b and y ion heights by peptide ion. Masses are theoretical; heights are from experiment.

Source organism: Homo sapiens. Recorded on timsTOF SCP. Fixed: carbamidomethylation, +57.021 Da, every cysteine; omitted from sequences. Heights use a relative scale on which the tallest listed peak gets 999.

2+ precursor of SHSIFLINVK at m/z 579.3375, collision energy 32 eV
312.130 569 b3
360.224 354 y3
425.214 470 b4
473.308 389 y4
572.283 424 b5
586.392 505 y5
685.367 302 b6
733.461 349 y6
798.451 412 b7
846.545 773 y7
912.494 52 b8
933.577 999 y8
1011.562 447 b9

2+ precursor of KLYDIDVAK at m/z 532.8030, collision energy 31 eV
218.150 174 y2
317.218 597 y3
405.250 350 b3
432.245 252 y4
520.277 555 b4
545.329 535 y5
633.361 366 b5
660.356 776 y6
748.388 669 b6
823.420 911 y7
847.456 459 b7
918.493 221 b8
936.504 999 y8

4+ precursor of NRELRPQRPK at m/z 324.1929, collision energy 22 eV
313.193 859 y5(2+)
335.193 713 b5(2+)
391.243 654 y6(2+)
400.194 507 b3
447.749 404 b7(2+)
447.785 955 y7(2+)
512.307 999 y8(2+)
513.278 588 b4
525.799 727 b8(2+)
528.325 389 y4
590.357 654 y9(2+)
625.378 580 y5
781.479 66 y6
1147.644 66 b9

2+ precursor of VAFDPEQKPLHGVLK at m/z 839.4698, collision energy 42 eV
260.197 682 y2
416.287 999 y4
433.208 566 b4
553.346 396 y5
659.304 256 b6
763.482 402 y7
787.362 189 b7
915.457 353 b8
1019.636 268 y9
1245.731 256 y11
1360.758 360 y12

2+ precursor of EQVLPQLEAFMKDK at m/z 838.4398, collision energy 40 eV
262.140 410 y2
357.177 187 b3
470.261 999 b4
567.314 169 b5
668.344 209 y5
695.372 197 b6
739.381 37 y6
937.499 335 b8
1008.536 284 b9
1109.566 118 y9
1206.619 124 y10
1319.703 57 y11

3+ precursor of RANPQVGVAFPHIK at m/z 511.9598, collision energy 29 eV
284.154 899 b5(2+)
342.188 381 b3
397.256 486 y3
439.241 304 b4
494.309 713 y4
567.300 999 b5
569.312 159 b11(2+)
641.377 300 y5
666.368 495 b6
694.383 618 b13(2+)
712.414 495 y6
723.390 245 b7
811.482 427 y7
868.504 795 y8
893.495 263 b9
1040.564 540 b10

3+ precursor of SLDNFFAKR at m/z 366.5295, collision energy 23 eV
303.214 631 y2
374.251 871 y3
391.719 999 y6(2+)
449.233 927 y7(2+)
505.775 855 y8(2+)
521.319 583 y4
668.388 280 y5
782.431 559 y6

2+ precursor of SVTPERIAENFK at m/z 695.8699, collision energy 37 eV
294.181 628 y2
408.224 999 y3
537.267 772 y4
854.473 416 b8
983.516 779 b9
1006.532 310 y8
1097.559 257 b10
1103.584 560 y9

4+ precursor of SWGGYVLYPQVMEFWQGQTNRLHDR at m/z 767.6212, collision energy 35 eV
331.140 218 b3
388.162 210 b4
548.784 596 y9(2+)
551.225 382 b5
612.813 508 y10(2+)
650.293 340 b6
763.377 201 b7
779.387 348 y12(2+)
843.908 365 y13(2+)
909.429 348 y14(2+)
926.441 483 b8
958.963 315 y15(2+)
1022.992 445 y16(2+)
1023.493 294 b9
1071.519 999 y17(2+)
1153.050 336 y18(2+)
1250.620 311 b11

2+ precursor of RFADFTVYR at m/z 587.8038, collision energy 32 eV
375.214 816 b3
490.241 999 b4
538.298 211 y4
637.309 246 b5
685.367 640 y5
738.357 577 b6
800.394 331 y6
837.425 485 b7
871.431 816 y7
1000.489 485 b8
1018.499 612 y8

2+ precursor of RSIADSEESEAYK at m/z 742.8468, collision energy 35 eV
310.176 930 y2
381.213 999 y3
543.289 752 b5
597.288 900 y5
630.321 504 b6
855.373 485 y7
888.406 752 b8
942.405 415 y8
1104.480 930 b10
1175.517 979 b11

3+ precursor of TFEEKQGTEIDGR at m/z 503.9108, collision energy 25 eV
232.140 155 y2
249.123 524 b2
345.674 806 y6(2+)
347.167 348 y3
378.166 524 b3
460.251 447 y4
461.219 541 b8(2+)
502.262 546 y9(2+)
566.783 999 y10(2+)
589.294 436 y5
631.305 944 y11(2+)
668.307 309 b12(2+)
690.342 232 y6
704.839 558 y12(2+)
747.363 530 y7
820.384 712 b7
875.422 326 y8
921.431 386 b8
1003.517 480 y9
1050.474 381 b9

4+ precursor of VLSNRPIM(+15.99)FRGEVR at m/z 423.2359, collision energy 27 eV
274.187 483 y2
382.214 634 y6(2+)
403.230 591 y3
455.732 553 y7(2+)
460.251 687 y4
512.274 693 y8(2+)
560.800 999 y9(2+)
570.336 483 b5
667.389 48 b6
695.872 693 y11(2+)
758.409 242 b13(2+)

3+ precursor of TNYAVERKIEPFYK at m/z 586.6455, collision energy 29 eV
310.176 636 y2
379.161 878 b3
457.245 681 y3
540.814 694 y8(2+)
554.297 401 y4
602.820 535 b10(2+)
605.335 656 y9(2+)
654.869 604 y10(2+)
683.340 789 y5
690.388 936 y11(2+)
771.919 859 y12(2+)
828.941 802 y13(2+)
834.410 999 b7